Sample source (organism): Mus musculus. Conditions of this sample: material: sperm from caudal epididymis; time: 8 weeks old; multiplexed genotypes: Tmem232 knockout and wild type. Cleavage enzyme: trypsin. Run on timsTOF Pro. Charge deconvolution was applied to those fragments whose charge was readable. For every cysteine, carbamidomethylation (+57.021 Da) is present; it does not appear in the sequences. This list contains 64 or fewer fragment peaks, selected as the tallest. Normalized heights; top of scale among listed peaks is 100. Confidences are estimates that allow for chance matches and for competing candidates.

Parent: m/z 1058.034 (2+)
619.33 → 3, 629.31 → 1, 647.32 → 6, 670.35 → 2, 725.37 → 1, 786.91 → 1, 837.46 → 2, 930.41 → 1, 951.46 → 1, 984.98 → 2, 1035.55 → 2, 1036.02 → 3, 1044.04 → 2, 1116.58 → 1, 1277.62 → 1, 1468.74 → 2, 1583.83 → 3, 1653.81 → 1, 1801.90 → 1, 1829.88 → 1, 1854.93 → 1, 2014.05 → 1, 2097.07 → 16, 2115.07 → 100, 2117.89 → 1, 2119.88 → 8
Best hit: TLASHHPADFTPAVHASLDK
Estimated confidence: probable, 90%
Chemical formula: C94H143N27O29; Monoisotopic mass: 2114.0545 Da; Bond coverage: 5 of 19; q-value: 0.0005; Neutral mass: 2114.053 Da; Peptide ends: one end was not made by the enzyme; Order not shown by the fragments: T1-A3, S4-H6, P7-V14, H15-A16, S17-D19
What each peak is: 647.32 = b6; 619.33 = a6; 670.35 = y6; 1468.74 = y14; 984.98 = b19^2; 629.31 = b6-H2O; 1829.88 = y17; 1653.81 = b16